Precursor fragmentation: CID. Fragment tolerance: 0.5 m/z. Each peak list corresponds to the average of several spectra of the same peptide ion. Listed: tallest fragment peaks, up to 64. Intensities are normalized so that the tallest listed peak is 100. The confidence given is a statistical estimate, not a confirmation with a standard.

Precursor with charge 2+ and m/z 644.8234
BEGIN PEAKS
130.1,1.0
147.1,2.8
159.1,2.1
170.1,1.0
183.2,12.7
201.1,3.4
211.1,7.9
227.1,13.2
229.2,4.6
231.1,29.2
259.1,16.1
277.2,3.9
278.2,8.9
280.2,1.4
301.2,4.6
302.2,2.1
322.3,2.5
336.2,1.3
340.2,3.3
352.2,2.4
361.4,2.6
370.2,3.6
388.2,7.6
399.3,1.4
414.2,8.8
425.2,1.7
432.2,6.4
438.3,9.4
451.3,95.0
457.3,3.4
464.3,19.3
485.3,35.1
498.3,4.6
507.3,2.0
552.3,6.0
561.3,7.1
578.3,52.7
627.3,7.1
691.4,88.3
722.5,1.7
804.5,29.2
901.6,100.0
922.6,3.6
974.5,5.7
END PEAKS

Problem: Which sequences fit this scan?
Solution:
#1 E(pyro)FEPLLNWMK: near certain, 99%

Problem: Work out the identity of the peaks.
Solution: 901.6 is y7; 451.3 is y7++; 691.4 is y5; 578.3 is y4; 485.3 is b4; 231.1 is a2; 804.5 is y6; 464.3 is y3; 259.1 is b2; 278.2 is y2; 388.2 is b3; 561.3 is y4-NH3; 370.2 is b3-H2O; 457.3 is a4; 147.1 is y1; 159.1 is imm. W; 130.1 is y1-NH3

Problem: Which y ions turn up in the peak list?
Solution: y1, y2, y3, y4, y5, y6 and y7.

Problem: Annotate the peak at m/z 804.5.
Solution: Assignment for m/z 804.5: y6, i.e. the last 6 residues (LLNWMK), charge 1+.

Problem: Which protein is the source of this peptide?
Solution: Endoplasmin (Hsp90b1, Q66HD0), residues 614 to 623.